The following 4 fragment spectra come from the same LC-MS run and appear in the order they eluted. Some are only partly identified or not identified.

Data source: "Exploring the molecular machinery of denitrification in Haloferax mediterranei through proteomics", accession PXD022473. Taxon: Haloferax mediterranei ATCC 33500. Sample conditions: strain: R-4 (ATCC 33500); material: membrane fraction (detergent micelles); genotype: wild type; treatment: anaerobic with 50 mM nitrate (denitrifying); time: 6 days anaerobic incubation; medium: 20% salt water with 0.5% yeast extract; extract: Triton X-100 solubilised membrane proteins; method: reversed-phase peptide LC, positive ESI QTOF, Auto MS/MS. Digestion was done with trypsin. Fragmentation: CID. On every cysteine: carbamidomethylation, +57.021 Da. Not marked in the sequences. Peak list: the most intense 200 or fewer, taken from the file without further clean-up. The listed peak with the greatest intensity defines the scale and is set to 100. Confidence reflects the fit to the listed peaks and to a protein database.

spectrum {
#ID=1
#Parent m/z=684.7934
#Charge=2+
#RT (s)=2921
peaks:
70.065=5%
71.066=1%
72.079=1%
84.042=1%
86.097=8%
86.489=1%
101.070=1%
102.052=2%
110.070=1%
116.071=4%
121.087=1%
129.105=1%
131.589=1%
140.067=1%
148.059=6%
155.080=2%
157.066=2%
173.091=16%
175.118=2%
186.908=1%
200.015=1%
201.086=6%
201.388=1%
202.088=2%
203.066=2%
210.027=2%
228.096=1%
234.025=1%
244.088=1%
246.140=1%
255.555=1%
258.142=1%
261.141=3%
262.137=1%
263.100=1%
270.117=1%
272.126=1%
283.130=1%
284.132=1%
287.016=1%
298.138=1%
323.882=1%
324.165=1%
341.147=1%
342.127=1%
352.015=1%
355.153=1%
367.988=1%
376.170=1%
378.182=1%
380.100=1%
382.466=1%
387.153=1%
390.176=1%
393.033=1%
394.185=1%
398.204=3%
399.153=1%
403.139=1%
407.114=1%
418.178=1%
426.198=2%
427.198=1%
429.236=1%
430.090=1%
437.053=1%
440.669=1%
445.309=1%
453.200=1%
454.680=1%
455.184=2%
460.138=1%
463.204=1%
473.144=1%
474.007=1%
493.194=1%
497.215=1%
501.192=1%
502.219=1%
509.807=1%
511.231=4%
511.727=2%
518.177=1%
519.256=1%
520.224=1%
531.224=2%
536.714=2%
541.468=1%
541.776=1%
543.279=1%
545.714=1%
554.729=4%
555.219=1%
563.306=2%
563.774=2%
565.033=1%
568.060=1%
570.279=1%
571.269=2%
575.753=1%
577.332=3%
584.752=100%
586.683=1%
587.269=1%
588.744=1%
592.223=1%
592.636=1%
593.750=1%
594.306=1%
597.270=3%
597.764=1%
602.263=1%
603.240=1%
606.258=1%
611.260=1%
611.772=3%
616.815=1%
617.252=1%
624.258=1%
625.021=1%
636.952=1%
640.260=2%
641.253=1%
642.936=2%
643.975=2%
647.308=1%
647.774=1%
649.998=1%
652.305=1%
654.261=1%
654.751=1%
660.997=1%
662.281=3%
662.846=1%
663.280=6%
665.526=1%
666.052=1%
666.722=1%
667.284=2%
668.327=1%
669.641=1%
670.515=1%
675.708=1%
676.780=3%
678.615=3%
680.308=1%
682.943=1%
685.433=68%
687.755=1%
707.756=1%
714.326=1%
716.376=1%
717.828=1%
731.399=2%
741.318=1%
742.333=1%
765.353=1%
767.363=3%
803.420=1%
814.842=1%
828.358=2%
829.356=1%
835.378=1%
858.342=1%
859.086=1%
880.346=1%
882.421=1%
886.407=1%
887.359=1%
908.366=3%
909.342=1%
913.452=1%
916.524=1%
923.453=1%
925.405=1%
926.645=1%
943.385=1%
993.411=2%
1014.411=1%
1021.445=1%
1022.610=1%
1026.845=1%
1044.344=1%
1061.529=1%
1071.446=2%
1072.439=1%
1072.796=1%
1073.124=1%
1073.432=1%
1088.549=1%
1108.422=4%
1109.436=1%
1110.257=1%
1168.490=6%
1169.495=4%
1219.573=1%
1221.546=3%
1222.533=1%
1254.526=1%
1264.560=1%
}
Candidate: AEPGADSTEIDIE and a sodium ion in place of a proton (+21.982 Da), position not fixed by the fragments (probable, 90%)
Labelled peaks: Imm-P 70.065, Imm-L/I 86.097, y1 148.059, a2 173.091, b2 201.086, b2 iso1 202.088, y2 261.141, b3 298.138, int PGAD 341.147, y3 376.170, a5 398.204, b5 426.198, b5 iso1 427.198, y6 741.318, y7 828.358, y7 iso1 829.356, y8 943.385, b10 993.411, y9 1014.411, y10 1071.446, b11 1108.422, y11 1168.490, y11 iso1 1169.495, b12 1221.546

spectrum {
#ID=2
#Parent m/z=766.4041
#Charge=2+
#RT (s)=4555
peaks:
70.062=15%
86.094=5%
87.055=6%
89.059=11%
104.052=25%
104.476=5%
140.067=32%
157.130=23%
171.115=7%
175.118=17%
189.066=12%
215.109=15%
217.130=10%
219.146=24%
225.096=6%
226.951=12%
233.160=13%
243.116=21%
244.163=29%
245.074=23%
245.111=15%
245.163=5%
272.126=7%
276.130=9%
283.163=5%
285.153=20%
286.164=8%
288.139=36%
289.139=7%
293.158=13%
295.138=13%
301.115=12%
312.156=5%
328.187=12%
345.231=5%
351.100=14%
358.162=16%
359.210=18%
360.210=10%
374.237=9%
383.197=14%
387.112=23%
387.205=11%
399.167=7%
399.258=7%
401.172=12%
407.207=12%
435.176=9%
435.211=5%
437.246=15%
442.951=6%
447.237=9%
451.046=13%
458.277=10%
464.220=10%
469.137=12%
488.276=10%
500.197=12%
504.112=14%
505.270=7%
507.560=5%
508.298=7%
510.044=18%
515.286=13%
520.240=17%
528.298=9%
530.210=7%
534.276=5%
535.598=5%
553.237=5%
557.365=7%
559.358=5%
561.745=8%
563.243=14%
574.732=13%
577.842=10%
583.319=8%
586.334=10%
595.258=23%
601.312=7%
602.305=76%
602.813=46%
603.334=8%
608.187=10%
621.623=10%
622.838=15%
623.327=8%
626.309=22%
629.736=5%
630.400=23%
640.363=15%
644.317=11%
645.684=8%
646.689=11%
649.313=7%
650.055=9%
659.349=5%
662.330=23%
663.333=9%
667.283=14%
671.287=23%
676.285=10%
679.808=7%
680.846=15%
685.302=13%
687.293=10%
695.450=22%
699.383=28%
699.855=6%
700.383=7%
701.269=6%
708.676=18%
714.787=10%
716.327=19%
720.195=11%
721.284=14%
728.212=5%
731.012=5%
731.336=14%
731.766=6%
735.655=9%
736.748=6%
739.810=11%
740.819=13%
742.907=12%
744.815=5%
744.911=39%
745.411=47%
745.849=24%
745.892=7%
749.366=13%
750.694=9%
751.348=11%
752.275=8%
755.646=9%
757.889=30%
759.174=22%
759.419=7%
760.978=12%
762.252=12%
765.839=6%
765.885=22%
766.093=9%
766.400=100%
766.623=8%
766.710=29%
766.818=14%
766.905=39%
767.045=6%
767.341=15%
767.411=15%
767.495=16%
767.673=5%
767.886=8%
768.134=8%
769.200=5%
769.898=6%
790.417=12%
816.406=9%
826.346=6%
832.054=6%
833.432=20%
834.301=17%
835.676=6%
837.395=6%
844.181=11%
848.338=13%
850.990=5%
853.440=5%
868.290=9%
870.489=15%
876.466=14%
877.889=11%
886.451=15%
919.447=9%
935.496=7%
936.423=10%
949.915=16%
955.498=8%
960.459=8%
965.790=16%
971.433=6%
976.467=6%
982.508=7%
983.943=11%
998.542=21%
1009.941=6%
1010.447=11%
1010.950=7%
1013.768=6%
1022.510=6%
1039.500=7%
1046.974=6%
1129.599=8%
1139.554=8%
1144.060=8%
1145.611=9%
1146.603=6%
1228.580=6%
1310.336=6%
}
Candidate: VGMVFQK(+43.01)PNPFPK (probable, 90%)
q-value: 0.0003
Residues the ladder does not order: V1-M3, P8-F11, P12-K13
Labelled peaks: Imm-P 70.062, Imm-N 87.055, Imm-M 104.052, y2 244.163, b3 288.139, a4 359.210, b4 387.205, b5 534.276, y10++ 622.838, b6-H2O 644.317, b6 662.330, b6 iso1 663.333, y6 699.383, y6 iso1 700.383, precursor-NH3++ 757.889, b7-NH3 816.406, b7 833.432, y7-NH3 853.440, y7 870.489, y8 998.542, y9 1145.611

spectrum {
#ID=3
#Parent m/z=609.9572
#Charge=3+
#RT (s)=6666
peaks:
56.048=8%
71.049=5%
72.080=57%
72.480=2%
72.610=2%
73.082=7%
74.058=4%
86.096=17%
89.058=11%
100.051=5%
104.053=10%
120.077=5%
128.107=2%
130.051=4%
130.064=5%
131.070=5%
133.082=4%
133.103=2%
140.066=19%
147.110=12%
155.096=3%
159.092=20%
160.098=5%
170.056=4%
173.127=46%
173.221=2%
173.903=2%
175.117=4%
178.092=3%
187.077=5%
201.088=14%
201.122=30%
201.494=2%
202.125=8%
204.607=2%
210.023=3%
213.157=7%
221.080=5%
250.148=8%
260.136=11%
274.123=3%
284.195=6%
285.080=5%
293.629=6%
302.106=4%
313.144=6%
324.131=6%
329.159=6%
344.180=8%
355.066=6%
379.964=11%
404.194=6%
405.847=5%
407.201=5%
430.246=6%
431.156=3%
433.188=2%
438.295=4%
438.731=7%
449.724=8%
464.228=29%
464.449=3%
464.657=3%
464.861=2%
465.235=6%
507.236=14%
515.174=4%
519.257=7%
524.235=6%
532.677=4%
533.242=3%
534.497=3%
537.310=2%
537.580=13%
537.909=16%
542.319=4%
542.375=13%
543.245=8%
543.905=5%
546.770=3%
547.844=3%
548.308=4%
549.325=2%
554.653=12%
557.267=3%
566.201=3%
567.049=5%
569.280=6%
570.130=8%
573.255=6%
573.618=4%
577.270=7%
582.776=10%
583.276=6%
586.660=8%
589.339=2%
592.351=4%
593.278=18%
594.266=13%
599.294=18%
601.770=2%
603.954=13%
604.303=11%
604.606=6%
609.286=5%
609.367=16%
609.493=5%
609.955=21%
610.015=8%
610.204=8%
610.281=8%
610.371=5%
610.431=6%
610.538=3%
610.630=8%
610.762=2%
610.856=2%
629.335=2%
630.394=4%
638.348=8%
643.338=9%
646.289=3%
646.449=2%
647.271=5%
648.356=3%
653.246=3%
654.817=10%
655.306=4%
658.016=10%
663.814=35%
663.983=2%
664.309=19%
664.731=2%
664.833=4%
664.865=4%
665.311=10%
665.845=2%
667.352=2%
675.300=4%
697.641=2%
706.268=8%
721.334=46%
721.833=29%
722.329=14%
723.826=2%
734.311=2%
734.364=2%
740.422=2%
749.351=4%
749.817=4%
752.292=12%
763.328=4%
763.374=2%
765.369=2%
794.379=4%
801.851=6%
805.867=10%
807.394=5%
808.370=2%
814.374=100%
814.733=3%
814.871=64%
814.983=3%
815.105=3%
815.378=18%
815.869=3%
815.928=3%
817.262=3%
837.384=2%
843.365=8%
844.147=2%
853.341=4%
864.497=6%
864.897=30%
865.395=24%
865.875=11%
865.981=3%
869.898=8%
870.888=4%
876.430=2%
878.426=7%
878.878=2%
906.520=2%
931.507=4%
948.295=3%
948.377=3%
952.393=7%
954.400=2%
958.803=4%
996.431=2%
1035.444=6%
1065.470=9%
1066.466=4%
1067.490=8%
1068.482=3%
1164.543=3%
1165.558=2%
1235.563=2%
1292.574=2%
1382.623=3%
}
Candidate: VTWDEALDLVAEGMTR plus a sodium ion in place of a proton (+21.982 Da), site not determined (probable, 90%)
Labelled peaks: Imm-V 72.080, Imm-L/I 86.096, Imm-M 104.053, Imm-W 159.092, Imm-W iso1 160.098, a2 173.127, y1 175.117, b2 201.122, b2 iso1 202.125, int LV 213.157, int LVA 284.195, y3 407.201, int WDE 431.156, y8++ 438.731, y4 464.228, y9++ 507.236, y14+++ 543.245, y5 593.278, y11++ 599.294, precursor-H2O+++ 603.954, precursor+++ 609.955, y6-H2O 646.289, y6-NH3 647.271, y12-H2O++ 654.817, y12-NH3++ 655.306, y12++ 663.814, y13++ 721.334, y13++ iso1 721.833, y13++ iso2 722.329, y7 763.374, y14-NH3++ 805.867, y14++ 814.374, y14++ iso1 814.871, y14++ iso2 815.378, y15++ 864.897, y15++ iso1 865.395, b8 952.393, y9-NH3 996.431, b9 1065.470, b9 iso1 1066.466, b10 1164.543, b11 1235.563

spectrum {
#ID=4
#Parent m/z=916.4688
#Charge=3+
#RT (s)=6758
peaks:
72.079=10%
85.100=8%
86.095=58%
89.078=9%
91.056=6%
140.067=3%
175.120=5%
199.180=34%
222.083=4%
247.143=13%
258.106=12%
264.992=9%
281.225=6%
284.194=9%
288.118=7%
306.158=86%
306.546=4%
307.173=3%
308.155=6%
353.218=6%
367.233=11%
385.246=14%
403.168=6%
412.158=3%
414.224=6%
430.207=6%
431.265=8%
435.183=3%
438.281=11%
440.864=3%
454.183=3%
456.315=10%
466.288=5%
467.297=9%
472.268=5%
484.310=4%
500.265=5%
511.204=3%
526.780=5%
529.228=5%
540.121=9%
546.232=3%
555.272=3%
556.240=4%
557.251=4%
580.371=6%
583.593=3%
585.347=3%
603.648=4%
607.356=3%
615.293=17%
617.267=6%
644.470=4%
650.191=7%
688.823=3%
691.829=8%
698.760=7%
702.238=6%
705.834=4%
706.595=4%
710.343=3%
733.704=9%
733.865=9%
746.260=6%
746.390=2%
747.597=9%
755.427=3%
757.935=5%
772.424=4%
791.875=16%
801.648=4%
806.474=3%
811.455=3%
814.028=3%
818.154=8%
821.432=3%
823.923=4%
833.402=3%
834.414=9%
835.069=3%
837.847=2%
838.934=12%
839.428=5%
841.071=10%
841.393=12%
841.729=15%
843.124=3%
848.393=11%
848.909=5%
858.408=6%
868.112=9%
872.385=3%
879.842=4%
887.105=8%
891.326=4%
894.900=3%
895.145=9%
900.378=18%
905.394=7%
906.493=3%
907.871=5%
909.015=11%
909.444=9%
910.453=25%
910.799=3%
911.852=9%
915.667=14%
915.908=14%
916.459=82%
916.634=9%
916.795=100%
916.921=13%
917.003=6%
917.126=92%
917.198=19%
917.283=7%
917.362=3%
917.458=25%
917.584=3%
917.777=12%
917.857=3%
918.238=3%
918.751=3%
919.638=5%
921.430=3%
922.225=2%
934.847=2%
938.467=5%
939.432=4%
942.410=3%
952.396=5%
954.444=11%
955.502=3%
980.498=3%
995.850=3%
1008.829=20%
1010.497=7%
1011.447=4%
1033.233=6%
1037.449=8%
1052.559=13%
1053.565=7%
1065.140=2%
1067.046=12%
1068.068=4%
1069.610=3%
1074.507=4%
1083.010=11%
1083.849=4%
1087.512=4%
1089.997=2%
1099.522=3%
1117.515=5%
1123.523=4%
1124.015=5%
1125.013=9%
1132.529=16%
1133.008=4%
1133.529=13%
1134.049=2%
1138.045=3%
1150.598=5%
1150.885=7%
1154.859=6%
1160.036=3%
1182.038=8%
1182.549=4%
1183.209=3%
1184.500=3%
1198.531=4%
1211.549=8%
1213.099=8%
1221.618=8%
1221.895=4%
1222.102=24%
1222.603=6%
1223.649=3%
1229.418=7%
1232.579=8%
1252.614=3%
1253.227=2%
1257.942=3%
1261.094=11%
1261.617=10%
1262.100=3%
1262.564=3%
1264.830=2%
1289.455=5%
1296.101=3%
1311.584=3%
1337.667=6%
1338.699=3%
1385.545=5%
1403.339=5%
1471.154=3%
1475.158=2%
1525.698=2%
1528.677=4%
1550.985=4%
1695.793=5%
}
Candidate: LIGTVTGEVYPIEDGIPNLLPPDMR, carrying a potassium ion in place of a proton (+37.956 Da) at an undetermined site (uncertain, 40%)
Labelled peaks: Imm-V 72.079, Imm-L/I 86.095, y1 175.120, a2 199.180, b3 284.194, y2 306.158, y5++ 308.155, b4-H2O 367.233, b4 385.246, y3-H2O 403.168, a5 456.315, b5 484.310, y9++ 526.780, b6 585.347, y5 615.293, y13++ 733.865, y15++ 838.934, y23+++ 841.071, precursor-H2O+++ 910.453, precursor-NH3+++ 910.799, precursor+++ 916.459, precursor+++ iso1 916.795, precursor+++ iso2 917.126, y8-NH3 938.467, y8 955.502, y9 1052.559, y9 iso1 1053.565, y20-H2O++ 1123.523, y20++ 1132.529, y22++ 1232.579, y23++ 1261.094, y12 1337.667, b14 1525.698, b16 1695.793